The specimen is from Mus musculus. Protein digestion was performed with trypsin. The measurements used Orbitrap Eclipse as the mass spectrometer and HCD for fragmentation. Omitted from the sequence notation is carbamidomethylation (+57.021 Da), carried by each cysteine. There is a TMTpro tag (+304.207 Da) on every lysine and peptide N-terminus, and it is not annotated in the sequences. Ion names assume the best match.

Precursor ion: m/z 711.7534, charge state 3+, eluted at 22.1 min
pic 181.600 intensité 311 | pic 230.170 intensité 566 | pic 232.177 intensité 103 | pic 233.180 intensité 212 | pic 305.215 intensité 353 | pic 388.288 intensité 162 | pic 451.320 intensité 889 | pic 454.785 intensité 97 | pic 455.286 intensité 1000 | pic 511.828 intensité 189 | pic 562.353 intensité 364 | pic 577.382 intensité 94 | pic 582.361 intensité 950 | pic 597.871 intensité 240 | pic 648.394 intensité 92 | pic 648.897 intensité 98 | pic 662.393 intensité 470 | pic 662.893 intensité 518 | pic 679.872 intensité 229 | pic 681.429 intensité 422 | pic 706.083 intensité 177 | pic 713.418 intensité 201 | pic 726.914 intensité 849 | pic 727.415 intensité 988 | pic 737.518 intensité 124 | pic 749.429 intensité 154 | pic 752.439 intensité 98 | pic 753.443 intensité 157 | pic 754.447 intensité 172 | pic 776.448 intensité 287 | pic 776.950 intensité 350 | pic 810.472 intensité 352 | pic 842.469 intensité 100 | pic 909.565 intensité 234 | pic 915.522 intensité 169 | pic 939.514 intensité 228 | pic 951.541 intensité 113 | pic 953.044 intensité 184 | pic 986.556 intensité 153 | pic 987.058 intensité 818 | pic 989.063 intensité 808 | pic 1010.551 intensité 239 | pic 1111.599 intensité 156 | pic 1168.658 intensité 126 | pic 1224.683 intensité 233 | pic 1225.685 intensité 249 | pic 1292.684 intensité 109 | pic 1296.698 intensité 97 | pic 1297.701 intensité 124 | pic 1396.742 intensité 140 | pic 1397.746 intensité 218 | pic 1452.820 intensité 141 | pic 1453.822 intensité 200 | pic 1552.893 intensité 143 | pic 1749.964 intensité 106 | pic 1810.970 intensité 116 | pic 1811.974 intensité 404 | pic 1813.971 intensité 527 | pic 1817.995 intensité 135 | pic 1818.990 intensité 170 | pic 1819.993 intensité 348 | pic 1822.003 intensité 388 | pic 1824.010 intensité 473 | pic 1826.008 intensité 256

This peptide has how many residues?
Residues: 11.

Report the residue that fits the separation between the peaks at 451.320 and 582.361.
Observed difference: 131.041. Matching residue: methionine (M). Residue mass: 131.040.

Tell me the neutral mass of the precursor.
2132.238 Da, calculated as (m/z − 1.00728) × 3.

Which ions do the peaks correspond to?
451.320 (y1 +K), 582.361 (y2 +M), 681.429 (y3 +V), 810.472 (y4 +E), 939.514 (y5 +E), 1010.551 (y6 +A), 1111.599 (y7 +T), 1224.683 (y8 +L), 1396.742 (y10 +GD), 737.518 (b1 +K), 909.565 (b3 +GD), 455.286 (b3 2+), 511.828 (b4 2+ +L), 562.353 (b5 2+ +T), 597.871 (b6 2+ +A), 662.393 (b7 2+ +E), 1452.820 (b8 +E), 726.914 (b8 2+), 776.448 (b9 2+ +V), 706.083 (precursor-NH3 3+), 305.215 (whole tag), 662.893 (b7 2+ M+1), 727.415 (b8 2+ M+1), 776.950 (b9 2+ M+1), 1225.685 (y8 M+1), 1397.746 (y10 M+1), 1453.822 (b8 M+1)

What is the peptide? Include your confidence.
1. KGDLTAEEVMK	firm, 99%